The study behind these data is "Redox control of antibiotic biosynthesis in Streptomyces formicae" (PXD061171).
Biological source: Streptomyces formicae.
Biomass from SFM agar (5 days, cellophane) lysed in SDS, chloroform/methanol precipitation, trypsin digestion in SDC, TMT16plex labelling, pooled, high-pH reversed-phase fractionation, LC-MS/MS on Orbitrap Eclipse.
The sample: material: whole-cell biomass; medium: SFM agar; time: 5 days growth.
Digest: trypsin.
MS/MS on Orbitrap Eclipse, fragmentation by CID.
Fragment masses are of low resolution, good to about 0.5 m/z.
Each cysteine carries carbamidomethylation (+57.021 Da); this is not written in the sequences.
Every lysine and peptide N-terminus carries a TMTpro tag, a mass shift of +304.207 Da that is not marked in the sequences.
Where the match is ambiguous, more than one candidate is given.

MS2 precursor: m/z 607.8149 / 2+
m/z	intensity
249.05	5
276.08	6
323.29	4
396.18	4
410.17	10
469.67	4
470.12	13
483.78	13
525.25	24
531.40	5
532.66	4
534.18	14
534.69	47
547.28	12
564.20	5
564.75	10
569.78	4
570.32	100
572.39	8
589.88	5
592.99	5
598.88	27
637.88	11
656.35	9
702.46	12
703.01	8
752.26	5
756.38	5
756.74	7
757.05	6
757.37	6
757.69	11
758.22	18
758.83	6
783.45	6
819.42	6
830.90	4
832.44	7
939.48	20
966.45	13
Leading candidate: ESYVGVEAG
Probability: 0.90
Mods: only the fixed ones
Monoisotopic mass: 1213.6151 Da
Mass error: +0.1 ppm
Matched intensity: 15%
Source protein: Periplasmic molybdate-binding protein/domain (KY5_4532, A0A291QCN6)
Species: Streptomyces formicae
Neutral mass: 1213.615 Da
Ions assigned:
276.08	y3
531.40	y6
598.88	parent-H2O++
656.35	a3
783.45	b4
939.48	b6